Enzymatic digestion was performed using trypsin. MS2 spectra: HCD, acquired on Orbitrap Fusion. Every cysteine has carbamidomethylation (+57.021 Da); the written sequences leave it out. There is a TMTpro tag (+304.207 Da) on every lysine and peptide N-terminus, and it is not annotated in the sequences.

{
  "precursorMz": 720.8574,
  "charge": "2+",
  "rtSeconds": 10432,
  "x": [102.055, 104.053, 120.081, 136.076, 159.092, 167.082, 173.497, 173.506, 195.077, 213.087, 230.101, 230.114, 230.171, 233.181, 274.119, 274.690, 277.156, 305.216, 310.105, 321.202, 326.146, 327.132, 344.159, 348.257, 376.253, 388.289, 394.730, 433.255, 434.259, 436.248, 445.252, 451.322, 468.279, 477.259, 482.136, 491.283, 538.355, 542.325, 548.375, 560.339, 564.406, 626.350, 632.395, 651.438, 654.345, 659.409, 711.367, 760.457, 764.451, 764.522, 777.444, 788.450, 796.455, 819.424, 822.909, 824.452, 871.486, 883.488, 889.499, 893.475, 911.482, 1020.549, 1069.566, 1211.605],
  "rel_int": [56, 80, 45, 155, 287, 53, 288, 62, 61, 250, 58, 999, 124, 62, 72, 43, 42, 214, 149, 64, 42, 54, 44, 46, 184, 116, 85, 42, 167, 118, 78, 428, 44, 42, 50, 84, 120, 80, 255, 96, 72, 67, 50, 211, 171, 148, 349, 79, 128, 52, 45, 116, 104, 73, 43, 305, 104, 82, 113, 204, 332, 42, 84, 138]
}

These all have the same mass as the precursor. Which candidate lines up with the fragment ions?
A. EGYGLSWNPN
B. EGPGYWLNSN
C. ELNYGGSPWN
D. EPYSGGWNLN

A: EGYGLSWNPN.

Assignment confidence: 99%
Assignments:
y2+	230.11
b4+	711.37
b6+	911.48
b5+	824.45
imm(W)	159.09
y2-NH3+	213.09
cleaved tag	305.22
b6-H2O+	893.48
b3+	654.35
b1+	434.26
imm(Y)	136.08
b8+	1211.61
a5+	796.46
b2+	491.28
a6+	883.49
int(SW)	274.12
a3+	626.35
imm(E)	102.06
y3-NH3+	327.13
y3+	344.16
y3-H2O+	326.15